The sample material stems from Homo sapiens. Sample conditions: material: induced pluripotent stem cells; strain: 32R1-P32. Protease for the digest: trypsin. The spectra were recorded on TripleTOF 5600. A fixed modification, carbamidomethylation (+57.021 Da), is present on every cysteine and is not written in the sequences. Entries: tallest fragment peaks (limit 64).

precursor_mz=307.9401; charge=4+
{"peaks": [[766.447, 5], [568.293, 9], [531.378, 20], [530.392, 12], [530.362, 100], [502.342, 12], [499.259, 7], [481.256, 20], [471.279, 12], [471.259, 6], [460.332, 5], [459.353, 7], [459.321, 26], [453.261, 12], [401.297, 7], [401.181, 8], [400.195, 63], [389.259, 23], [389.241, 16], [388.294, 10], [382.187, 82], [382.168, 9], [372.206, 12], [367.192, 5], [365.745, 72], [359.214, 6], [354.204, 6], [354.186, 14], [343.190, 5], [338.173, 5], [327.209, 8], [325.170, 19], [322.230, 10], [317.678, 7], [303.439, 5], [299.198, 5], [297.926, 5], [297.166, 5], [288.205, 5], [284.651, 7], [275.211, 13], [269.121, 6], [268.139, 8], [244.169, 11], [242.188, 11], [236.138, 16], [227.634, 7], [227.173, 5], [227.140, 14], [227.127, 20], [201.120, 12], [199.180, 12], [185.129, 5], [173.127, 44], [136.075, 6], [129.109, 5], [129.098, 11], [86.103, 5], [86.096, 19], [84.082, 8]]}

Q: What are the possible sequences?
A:
1) ERGGVSLAALKK (prob. 0.99)

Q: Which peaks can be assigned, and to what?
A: 530.362 (y5), 382.187 (b4-H2O), 365.745 (y7²⁺), 400.195 (b4), 459.321 (y4), 481.256 (b5-H2O), 86.096 (imm L/I), 275.211 (y2), 244.169 (y7³⁺), 242.188 (LK internal), 388.294 (y3), 322.230 (y6²⁺), 568.293 (b6-H2O), 84.082 (imm K-NH3), 268.139 (b2-H2O), 499.259 (b5), 269.121 (b2-NH3), 303.439 (parent-H2O⁴⁺), 185.129 (LA internal)

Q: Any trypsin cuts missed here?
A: The missed-cleavage count is 2, with no cut after R2 and K11.

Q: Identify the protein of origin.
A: Histone H1.1 (H1-1, Q02539), residues 56 to 67.